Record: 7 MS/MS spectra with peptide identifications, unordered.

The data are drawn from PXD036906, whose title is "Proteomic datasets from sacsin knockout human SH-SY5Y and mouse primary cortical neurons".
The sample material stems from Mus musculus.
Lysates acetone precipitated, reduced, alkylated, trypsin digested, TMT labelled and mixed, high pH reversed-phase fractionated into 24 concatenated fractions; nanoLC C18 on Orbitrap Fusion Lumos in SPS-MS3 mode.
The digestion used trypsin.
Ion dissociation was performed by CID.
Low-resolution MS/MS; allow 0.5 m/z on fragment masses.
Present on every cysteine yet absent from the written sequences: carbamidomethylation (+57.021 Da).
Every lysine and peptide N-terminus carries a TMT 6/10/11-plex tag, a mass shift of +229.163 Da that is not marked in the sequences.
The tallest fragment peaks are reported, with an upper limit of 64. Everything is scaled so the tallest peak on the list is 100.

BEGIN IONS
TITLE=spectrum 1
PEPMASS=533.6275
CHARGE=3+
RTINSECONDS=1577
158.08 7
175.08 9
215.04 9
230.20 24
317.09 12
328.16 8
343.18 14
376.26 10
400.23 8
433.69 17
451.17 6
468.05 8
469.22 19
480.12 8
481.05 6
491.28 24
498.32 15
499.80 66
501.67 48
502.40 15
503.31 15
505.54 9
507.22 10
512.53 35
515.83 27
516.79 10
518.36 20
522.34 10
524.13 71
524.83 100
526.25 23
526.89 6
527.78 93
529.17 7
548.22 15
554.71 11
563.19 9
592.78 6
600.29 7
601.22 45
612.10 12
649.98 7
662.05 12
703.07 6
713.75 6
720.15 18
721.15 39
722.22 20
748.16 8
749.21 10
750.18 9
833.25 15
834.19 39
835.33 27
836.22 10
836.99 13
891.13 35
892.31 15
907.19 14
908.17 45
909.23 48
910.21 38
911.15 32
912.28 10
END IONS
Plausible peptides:
- HSFPPAANGDK (0.99)
Protein match: Diphosphomevalonate decarboxylase (Mvd, Q99JF5)
Ions assigned: y1 = 376.26 | b6²⁺ = 433.69 | y7²⁺ = 451.17 | b7²⁺ = 469.22 | y2 = 491.28 | y8²⁺ = 499.80 | b8²⁺ = 526.25 | prec-H2O³⁺ = 527.78 | y3 = 548.22 | b9²⁺ = 554.71 | b3 = 601.22 | b10²⁺ = 612.10

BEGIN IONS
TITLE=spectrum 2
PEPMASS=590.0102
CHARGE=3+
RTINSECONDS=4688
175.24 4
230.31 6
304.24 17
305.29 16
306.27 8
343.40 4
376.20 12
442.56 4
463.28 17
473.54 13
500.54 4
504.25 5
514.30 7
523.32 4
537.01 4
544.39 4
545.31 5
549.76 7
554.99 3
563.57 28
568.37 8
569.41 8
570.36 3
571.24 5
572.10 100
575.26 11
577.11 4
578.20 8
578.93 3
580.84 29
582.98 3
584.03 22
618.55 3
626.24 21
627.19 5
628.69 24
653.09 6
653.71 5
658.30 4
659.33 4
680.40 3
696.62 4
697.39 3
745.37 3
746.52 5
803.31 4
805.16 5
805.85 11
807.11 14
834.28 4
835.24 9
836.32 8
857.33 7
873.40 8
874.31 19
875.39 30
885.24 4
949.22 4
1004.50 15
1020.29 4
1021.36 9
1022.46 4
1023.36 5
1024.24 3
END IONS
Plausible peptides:
- RVVLWGSDYSK (0.99)
Protein match: Echinoderm microtubule-associated protein-like 2 (Eml2, Q7TNG5)
Ions assigned: y1 = 376.20 | y2 = 463.28 | b7²⁺ = 514.30 | b8²⁺ = 572.10 | y3 = 626.24 | y3 13C = 627.19 | b4-NH3 = 680.40 | y6 = 885.24

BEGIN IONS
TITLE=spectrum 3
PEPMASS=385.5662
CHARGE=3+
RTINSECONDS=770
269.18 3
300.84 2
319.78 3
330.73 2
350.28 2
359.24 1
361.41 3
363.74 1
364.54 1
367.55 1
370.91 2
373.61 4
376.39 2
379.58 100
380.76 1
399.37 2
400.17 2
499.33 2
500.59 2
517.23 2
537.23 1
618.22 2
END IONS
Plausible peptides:
- AVHTGTAIR (0.95)
Ions assigned: b3²⁺ = 269.18 | b4²⁺ = 319.78 | prec-H2O³⁺ = 379.58 | y5 = 517.23 | y6 = 618.22

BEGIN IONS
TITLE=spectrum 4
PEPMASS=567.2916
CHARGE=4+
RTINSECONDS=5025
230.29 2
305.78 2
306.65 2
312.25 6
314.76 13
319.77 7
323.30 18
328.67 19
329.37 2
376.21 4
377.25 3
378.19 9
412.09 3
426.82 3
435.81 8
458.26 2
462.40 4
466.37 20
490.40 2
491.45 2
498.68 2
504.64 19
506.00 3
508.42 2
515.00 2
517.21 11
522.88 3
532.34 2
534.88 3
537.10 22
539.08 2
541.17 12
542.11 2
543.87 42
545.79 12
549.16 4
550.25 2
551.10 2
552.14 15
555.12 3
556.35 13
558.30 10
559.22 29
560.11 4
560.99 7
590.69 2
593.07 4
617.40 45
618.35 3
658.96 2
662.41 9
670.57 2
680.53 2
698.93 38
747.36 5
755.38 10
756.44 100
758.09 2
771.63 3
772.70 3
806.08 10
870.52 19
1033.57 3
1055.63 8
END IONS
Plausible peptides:
- LDTPVDYFYRPETQHR (0.99)
Protein match: General transcription factor 3C polypeptide 5 (Gtf3c5, Q8R2T8)
Ions assigned: y2 = 312.25 | b4²⁺ = 328.67 | b5²⁺ = 378.19 | b6²⁺ = 435.81 | b2 = 458.26 | y7²⁺ = 462.40 | y10³⁺ = 466.37 | y11³⁺ = 504.64 | b7²⁺ = 517.21 | y4 = 541.17 | y4 13C = 542.11 | y8²⁺ = 543.87 | b3 = 559.22 | b3 13C = 560.11 | b8²⁺ = 590.69 | y9²⁺ = 617.40 | y10²⁺ = 698.93 | b5 = 755.38 | y11²⁺ = 756.44 | y12²⁺ = 806.08 | b6 = 870.52 | b7 = 1033.57

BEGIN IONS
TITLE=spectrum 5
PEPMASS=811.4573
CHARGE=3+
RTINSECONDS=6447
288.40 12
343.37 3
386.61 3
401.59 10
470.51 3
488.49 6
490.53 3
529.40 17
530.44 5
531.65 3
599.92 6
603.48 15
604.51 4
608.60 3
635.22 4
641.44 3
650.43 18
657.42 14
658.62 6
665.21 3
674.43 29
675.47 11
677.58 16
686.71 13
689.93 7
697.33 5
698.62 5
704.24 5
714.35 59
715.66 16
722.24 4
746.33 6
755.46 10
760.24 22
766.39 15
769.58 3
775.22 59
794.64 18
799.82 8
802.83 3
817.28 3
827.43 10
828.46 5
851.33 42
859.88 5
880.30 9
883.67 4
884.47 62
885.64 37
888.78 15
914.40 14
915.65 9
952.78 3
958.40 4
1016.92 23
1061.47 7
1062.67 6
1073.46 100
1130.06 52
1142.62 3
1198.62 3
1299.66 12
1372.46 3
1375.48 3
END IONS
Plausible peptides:
- LFLAPLPCTEFSLGQQLLR (0.99)
Protein match: Arf-GAP with GTPase, ANK repeat and PH domain-containing protein 1 (Agap1, Q8BXK8)
Ions assigned: y2 = 288.40 | b1 = 343.37 | y4 = 529.40 | y4 13C = 530.44 | b3 = 603.48 | b3 13C = 604.51 | y5 = 657.42 | y5 13C = 658.62 | b4 = 674.43 | b4 13C = 675.47 | b10-H2O²⁺ = 677.58 | b10²⁺ = 686.71 | y6-NH3 = 697.33 | y6 = 714.35 | b11²⁺ = 760.24 | y13-NH3²⁺ or y13-H2O²⁺ = 766.39 | y13²⁺ = 775.22 | b12-H2O²⁺ = 794.64 | y7 = 827.43 | y7 13C = 828.46 | b13-H2O²⁺ = 851.33 | b13²⁺ = 859.88 | y15²⁺ = 880.30 | b6 = 884.47 | b6 13C = 885.64 | b14²⁺ = 888.78 | y8 = 914.40 | b15²⁺ = 952.78 | b16²⁺ = 1016.92 | y9 = 1061.47 | y9 13C = 1062.67 | b17²⁺ = 1073.46 | b18²⁺ = 1130.06

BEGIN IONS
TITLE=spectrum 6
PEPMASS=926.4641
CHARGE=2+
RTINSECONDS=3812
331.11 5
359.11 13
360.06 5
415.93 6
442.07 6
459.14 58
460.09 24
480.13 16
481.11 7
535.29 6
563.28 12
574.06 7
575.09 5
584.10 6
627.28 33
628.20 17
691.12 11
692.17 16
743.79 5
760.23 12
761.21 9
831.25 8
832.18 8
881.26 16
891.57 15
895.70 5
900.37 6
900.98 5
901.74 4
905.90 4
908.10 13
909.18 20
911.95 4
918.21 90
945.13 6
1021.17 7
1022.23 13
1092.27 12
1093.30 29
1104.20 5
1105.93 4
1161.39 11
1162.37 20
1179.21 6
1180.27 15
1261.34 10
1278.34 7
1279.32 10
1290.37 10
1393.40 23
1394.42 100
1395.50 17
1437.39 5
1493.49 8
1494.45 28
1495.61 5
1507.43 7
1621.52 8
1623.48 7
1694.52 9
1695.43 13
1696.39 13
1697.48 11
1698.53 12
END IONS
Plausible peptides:
- EGFQGCLASVDLNGR (0.99)
Protein match: Neurexin-1 (Nrxn1, Q9CS84)
Ions assigned: a1 = 331.11 | b1 = 359.11 | y4-NH3 = 442.07 | y4 = 459.14 | y4 13C = 460.09 | a3 = 535.29 | b3 = 563.28 | y5 = 574.06 | b4 = 691.12 | y7 = 760.23 | y8 = 831.25 | b6 = 908.10 | prec-NH3²⁺ = 918.21 | b7 = 1021.17 | b8 = 1092.27 | y10 = 1104.20 | y11 = 1161.39 | b9-NH3 = 1162.37 | b9 = 1179.21 | b10-NH3 = 1261.34 | b10 = 1278.34 | b11 = 1393.40 | y14 = 1493.49

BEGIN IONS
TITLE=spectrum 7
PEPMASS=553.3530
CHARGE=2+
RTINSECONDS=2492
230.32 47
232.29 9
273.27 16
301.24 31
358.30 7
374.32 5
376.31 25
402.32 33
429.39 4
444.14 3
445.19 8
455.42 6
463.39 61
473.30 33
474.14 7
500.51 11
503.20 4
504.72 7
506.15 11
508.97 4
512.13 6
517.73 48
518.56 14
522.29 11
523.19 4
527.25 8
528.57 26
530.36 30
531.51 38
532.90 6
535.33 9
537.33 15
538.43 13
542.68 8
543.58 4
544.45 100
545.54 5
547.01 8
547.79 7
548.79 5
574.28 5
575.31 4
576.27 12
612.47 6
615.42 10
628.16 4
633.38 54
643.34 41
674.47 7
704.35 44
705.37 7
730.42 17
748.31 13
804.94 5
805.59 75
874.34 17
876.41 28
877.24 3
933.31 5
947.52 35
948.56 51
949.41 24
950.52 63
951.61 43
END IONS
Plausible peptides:
- ATAGISK (0.99)
Ions assigned: a1 = 273.27 | b1 = 301.24 | y1-H2O = 358.30 | a2 = 374.32 | y1 = 376.31 | b2 = 402.32 | a3 or y2-H2O = 445.19 | b3-H2O = 455.42 | y2 = 463.39 | b3 = 473.30 | b3 13C = 474.14 | b4 = 530.36 | prec-H2O²⁺ = 544.45 | y4-H2O or a5 = 615.42 | y4 = 633.38 | b5 = 643.34 | y5 = 704.35 | y5 13C = 705.37 | b6 = 730.42 | y6 = 805.59